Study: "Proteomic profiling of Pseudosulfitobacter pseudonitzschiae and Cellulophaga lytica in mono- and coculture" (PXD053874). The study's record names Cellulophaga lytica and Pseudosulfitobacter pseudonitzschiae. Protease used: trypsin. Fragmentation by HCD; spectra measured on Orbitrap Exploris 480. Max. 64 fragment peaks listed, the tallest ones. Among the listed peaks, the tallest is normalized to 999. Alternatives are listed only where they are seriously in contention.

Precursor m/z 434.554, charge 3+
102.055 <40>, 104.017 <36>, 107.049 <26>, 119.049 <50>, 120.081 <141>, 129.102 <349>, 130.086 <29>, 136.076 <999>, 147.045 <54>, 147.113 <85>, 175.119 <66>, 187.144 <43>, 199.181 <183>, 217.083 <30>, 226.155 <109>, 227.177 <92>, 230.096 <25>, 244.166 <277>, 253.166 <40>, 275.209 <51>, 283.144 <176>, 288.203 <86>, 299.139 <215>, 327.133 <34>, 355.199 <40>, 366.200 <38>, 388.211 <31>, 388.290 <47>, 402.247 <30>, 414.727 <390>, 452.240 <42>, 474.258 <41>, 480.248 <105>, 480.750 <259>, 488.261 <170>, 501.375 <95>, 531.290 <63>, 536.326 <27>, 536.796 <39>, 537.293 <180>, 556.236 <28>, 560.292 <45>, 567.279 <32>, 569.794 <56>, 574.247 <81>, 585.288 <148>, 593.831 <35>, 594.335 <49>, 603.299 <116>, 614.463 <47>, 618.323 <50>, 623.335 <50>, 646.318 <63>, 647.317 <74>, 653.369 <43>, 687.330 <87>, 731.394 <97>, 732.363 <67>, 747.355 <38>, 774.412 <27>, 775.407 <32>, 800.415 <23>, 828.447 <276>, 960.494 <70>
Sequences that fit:
1. YYFPKETEPK, high
Mods: none; Elemental formula: C63H88N12O18; Monoisotopic mass: 1300.6340 Da; Cleavages seen: 8 of 9; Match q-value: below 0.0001; Organism: Cellulophaga lytica; Precursor neutral mass: 1300.640 Da
Fragment assignments:
102.055 → imm E
120.081 → imm F
129.102 → y1-H2O
130.086 → y1-NH3
136.076 → imm Y
147.113 → y1
226.155 → y2-H2O
244.166 → y2
299.139 → a2
327.133 → b2
355.199 → y3-H2O
366.200 → y6^2+
414.727 → y7^2+
474.258 → y4
488.261 → y8^2+
569.794 → y9^2+
585.288 → y5-H2O
603.299 → y5
731.394 → y6
828.447 → y7